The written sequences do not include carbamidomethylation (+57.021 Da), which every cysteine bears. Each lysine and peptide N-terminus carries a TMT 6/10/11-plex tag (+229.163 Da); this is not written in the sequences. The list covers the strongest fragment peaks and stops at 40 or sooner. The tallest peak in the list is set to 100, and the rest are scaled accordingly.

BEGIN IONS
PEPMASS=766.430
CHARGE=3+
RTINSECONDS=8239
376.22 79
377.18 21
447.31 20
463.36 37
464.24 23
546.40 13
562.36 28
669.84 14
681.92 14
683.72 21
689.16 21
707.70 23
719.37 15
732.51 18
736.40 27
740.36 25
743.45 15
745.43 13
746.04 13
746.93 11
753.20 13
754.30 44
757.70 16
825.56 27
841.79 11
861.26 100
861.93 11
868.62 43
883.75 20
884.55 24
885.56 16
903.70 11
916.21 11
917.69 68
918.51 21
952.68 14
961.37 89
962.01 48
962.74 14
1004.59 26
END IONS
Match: VQANLGAPDIN(deam)IEGLDAK (weak, 55%); else VQAN(deam)LGAPDINIEGLDAK (very weak, 25%)
Too few site-determining ions to place the modification firmly.
Neutral mass: 2296.268 Da
Fragment matches for the leading candidate: 861.26 is y6 | 961.37 is b17 2+ | 376.22 is y1 | 868.62 is b15 2+ | 562.36 is y3 | 377.18 is y1 iso1 | 447.31 is y2 | 732.51 is y5 | 719.37 is b12 2+ | 743.45 is y12 2+ | 952.68 is b17-H2O 2+ or a8

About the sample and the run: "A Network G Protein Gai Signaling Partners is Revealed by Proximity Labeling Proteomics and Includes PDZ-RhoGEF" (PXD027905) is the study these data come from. Species of origin: Homo sapiens. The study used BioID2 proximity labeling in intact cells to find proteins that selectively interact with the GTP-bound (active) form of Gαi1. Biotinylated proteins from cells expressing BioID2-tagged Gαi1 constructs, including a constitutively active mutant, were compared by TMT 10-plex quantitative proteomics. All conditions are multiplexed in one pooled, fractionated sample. Enzyme used for proteolysis: trypsin. Instrument: Orbitrap Fusion, CID. Fragments were measured at unit resolution, so match them within 0.5 m/z.